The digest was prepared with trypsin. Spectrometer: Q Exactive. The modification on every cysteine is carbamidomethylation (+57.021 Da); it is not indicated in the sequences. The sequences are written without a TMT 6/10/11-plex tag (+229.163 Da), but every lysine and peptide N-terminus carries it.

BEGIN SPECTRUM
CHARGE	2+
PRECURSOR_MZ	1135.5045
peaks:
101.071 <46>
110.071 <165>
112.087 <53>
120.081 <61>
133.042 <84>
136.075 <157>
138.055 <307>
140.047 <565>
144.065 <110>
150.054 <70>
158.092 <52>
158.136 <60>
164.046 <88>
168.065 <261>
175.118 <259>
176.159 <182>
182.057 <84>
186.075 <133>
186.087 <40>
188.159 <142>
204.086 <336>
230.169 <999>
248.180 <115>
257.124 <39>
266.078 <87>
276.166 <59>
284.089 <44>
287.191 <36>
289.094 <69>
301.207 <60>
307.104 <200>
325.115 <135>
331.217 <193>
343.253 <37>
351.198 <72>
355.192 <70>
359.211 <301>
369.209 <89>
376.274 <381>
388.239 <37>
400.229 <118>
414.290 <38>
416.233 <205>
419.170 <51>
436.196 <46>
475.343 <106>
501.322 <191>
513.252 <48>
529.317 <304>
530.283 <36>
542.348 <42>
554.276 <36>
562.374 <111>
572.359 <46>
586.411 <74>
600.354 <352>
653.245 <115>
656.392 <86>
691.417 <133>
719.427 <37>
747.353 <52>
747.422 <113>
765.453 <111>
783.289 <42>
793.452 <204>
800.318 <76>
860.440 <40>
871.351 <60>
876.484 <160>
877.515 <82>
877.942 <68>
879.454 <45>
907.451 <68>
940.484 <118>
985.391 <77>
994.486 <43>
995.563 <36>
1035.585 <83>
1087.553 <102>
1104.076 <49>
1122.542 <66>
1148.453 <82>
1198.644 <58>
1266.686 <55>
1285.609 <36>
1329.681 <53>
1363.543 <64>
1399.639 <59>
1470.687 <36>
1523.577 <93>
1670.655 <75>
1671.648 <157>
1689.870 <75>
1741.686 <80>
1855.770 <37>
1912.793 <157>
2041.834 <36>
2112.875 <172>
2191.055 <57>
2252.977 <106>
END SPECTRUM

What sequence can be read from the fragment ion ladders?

The precursor sits at m/z 1135.5045 with charge 2+, so the neutral mass is 2268.994 Da.

y series, read from the C-terminus, starting from water plus a proton (19.018):
y1 175.118: +156.100 = R
y2 276.166: +101.048 = T
y3 436.196: +160.030 = C(+57.02)
y5 653.245: +217.049 = a gap consistent with C(+57.02) + G
y6 800.318: +147.073 = F
y7 871.351: +71.033 = A
y8 985.391: +114.040 = N
y9 1148.453: +163.062 = Y
y11 1363.543: +215.090 = a gap consistent with N + T, or Q + S
y12 1523.577: +160.034 = C(+57.02)
y13 1670.655: +147.078 = F
y14 1741.686: +71.031 = A
Remainder from the last y ion to MH+: 528.32 = a gap consistent with L/I + W, after taking off the terminal +229.16

The b series goes from the N-terminus, and its starting value is a proton (1.007):
b1 359.211: +358.204 = E with the terminal +229.16
b2 416.233: +57.022 = G
b3 529.317: +113.084 = L/I
b4 600.354: +71.037 = A
b5 747.422: +147.068 = F
b6 907.451: +160.029 = C(+57.02)
b7 994.486: +87.035 = S
b8 1122.542: +128.056 = Q
b9 1285.609: +163.067 = Y
b10 1399.639: +114.030 = N
b11 1470.687: +71.048 = A

That gives EGLAFCSQYNAF<217.049>CTR; these steps do not settle the rest. L stands for leucine or isoleucine, which have the same mass.

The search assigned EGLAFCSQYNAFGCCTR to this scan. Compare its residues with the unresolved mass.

217.049 Da is GC(cam), whose residues add up to 217.052.
Total: 2268.992 Da calculated, 2268.994 Da from the precursor.

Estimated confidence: 0.99
Annotated peaks:
- y1, 175.118
- y2, 276.166
- y3, 436.196
- y5, 653.245
- y6, 800.318
- y7, 871.351
- y8, 985.391
- y9, 1148.453
- y11, 1363.543
- y12, 1523.577
- y13, 1670.655
- y14, 1741.686
- b1, 359.211
- b2, 416.233
- b3, 529.317
- b4, 600.354
- b5, 747.422
- b6, 907.451
- b7, 994.486
- b8, 1122.542
- b9, 1285.609
- b10, 1399.639
- b11, 1470.687
- y1-NH3, 158.092
- y3-NH3, 419.170
- y6-NH3, 783.289
- a1, 331.217
- a2, 388.239
- a3, 501.322
- a4, 572.359
- a5, 719.427
- a6, 879.454
- Q immonium, 101.071
- R-NH3 immonium, 112.087
- F immonium, 120.081
- C(cam) immonium, 133.042
- Y immonium, 136.075
- tag ion, 230.169